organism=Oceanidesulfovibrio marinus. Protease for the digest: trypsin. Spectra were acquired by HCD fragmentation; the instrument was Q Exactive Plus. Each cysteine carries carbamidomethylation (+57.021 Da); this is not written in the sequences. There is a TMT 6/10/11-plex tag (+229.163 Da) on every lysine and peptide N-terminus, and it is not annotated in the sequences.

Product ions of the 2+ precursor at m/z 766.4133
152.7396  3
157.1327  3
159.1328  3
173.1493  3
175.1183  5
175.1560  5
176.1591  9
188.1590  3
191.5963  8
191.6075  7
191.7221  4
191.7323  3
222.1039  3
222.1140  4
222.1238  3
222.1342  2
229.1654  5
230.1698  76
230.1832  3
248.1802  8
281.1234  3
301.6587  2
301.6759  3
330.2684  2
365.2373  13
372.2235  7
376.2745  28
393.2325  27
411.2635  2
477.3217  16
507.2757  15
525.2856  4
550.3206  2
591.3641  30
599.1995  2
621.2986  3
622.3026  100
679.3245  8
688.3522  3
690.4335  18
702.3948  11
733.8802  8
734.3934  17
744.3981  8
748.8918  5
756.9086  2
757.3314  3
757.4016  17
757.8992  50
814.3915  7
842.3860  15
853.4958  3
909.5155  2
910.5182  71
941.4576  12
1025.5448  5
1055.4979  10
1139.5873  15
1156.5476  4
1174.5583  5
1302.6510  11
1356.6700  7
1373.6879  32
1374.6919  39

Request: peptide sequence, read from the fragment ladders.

The precursor is at m/z 766.4133, its charge is 2+, and its neutral mass is 1530.812 Da.

The y series is read from the C-terminus and starts from water plus a proton (19.018):
y1 376.2745: +357.2567 = K(+229.16)
y2 477.3217: +101.0472 = T
y3 591.3641: +114.0424 = N
y4 690.4335: +99.0694 = V
y5 853.4958: +163.0623 = Y
y6 910.5182: +57.0224 = G
y7 1025.5448: +115.0266 = D
y8 1139.5873: +114.0425 = N
Whole peptide (MH+) minus the last y ion: 392.23 = Y with the terminal +229.16

b-ion series, N-terminus onward, starting at 1.007 (a proton):
b1 393.2325: +392.2252 = Y with the terminal +229.16
b2 507.2757: +114.0432 = N
b3 622.3026: +115.0269 = D
b4 679.3245: +57.0219 = G
b5 842.3860: +163.0615 = Y
b6 941.4576: +99.0716 = V
b7 1055.4979: +114.0403 = N
b8 1156.5476: +101.0497 = T
MH+ - H2O - last b ion: 357.26 = K(+229.16)

The match is YNDGYVNTK (calculated mass 1530.808 Da).

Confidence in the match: high, 99%
Marked peaks: 376.2745 (y1), 477.3217 (y2), 591.3641 (y3), 690.4335 (y4), 853.4958 (y5), 910.5182 (y6), 1025.5448 (y7), 1139.5873 (y8), 393.2325 (b1), 507.2757 (b2), 622.3026 (b3), 679.3245 (b4), 842.3860 (b5), 941.4576 (b6), 1055.4979 (b7), 1156.5476 (b8), 365.2373 (a1), 814.3915 (a5), 757.4016 (precursor-H2O++), 757.8992 (precursor-NH3++), 230.1698 (whole tag)